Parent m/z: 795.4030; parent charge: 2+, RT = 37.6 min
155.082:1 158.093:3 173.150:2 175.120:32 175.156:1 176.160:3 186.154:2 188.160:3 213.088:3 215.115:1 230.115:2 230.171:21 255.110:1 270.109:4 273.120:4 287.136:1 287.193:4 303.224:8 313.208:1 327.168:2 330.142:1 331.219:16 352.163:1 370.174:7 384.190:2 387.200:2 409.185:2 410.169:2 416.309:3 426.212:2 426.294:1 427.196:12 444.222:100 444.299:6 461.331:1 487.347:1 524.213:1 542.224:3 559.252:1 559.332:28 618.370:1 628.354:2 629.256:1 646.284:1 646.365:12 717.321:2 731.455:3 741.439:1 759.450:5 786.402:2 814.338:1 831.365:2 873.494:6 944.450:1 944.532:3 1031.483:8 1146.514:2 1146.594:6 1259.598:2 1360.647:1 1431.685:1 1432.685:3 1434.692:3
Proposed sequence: [+229.1629]-TLDSINASDGPDR (prob. 99%)
PTMs: a TMT 6/10/11-plex tag on the N-terminus; Elemental formula: C62[13C]4H109N18[15N]O26; Precursor mass error: +1.2 ppm; Backbone bonds with an ion: 11 of 12; Protein match: Muscle LIM protein Mlp84B (Mlp84B, Q24400); Species: Drosophila melanogaster; Order not fixed by the main ion series: P11-D12
Labelled peaks: 155.082 int(GP) | 158.093 y1-NH3 | 175.120 y1 | 213.088 int(PD) | 230.171 whole tag | 270.109 int(DGP) | 273.120 y2-NH3 | 303.224 a1 | 331.219 b1 | 370.174 y3-NH3 | 387.200 y3 | 416.309 a2 | 426.212 y4-H2O | 426.294 b2-H2O | 427.196 y4-NH3 | 444.222 y4 | 542.224 y5-NH3 | 559.252 y5 | 559.332 b3 | 618.370 a4 | 628.354 b4-H2O | 629.256 y6-NH3 | 646.284 y6 | 646.365 b4 | 717.321 y7 | 731.455 a5 | 741.439 b5-H2O | 759.450 b5 | 786.402 p-H2O^2+ | 814.338 y8-NH3 | 831.365 y8 | 873.494 b6 | 944.450 y9 | 944.532 b7 | 1031.483 y10 | 1146.514 y11 | 1146.594 b9 | 1259.598 y12

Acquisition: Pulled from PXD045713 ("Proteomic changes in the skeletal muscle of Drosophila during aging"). Source organism: Drosophila melanogaster. Sample details: run type: fraction series; strain: w1118; material: thorax (skeletal muscle), male; mixed conditions: age 1 week and 8 weeks; fraction: 7. Protease: trypsin. Which instrument and fragmentation? Orbitrap Fusion and HCD.